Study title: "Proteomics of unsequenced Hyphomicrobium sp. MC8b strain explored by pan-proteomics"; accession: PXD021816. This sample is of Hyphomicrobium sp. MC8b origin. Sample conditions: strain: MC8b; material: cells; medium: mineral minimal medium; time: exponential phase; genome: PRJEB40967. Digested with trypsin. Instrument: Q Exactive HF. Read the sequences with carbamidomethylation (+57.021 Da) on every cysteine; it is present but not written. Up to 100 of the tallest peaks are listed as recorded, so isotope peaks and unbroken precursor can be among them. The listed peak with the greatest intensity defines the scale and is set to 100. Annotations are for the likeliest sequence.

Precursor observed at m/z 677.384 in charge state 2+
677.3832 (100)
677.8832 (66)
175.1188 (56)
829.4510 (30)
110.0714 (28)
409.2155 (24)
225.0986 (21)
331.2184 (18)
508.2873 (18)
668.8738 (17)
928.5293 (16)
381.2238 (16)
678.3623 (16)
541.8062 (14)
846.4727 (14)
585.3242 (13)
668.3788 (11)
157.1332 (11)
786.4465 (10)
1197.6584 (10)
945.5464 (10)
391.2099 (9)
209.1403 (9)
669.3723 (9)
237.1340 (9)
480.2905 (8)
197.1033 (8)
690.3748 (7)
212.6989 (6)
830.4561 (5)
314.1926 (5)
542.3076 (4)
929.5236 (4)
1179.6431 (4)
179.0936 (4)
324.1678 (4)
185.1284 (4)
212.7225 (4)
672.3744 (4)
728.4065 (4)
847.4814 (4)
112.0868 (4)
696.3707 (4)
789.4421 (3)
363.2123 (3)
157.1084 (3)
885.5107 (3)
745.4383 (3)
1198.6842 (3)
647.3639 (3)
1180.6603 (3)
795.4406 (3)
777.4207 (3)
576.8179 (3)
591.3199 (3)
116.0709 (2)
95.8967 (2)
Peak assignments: 175.1188 = y1 +R, 331.2184 = y2 +R, 745.4383 = y6, 846.4727 = y7 +T, 945.5464 = y8 +V, 541.8062 = y9^2+ +H, 585.3242 = y10^2+ +S, 185.1284 = b2 +AL, 409.2155 = b4 +SH, 508.2873 = b5 +V, 696.3707 = b7 +TS, 795.4406 = b8 +V, 1179.6431 = b11 +VER, 157.1084 = y1-18, 314.1926 = y2-17, 728.4065 = y6-17, 829.4510 = y7-17, 928.5293 = y8-17, 576.8179 = y10-17^2+, 391.2099 = b4-18, 591.3199 = b6-18, 777.4207 = b8-18, 157.1332 = a2, 381.2238 = a4, 480.2905 = a5, 668.3788 = precursor-18^2+, 668.8738 = precursor-17^2+, 677.3832 = precursor^2+, 197.1033 = internal SH-28, 209.1403 = internal HV-28, 225.0986 = internal SH, 237.1340 = internal HV, 324.1678 = internal SHV, 110.0714 = H immonium, 112.0868 = R-17 immonium, 542.3076 = y9^2+ 13C, 669.3723 = precursor-17^2+ 13C, 677.8832 = precursor^2+ 13C, 830.4561 = y7-17 13C, 847.4814 = y7 13C
ID: ALSHVTSVVERR - very high, 99%
PTMs: none | Chemical formula: C57H100N20O18 | Calculated mass: 1352.7524 Da | Explained intensity: 87% | Neutral mass: 1352.753 Da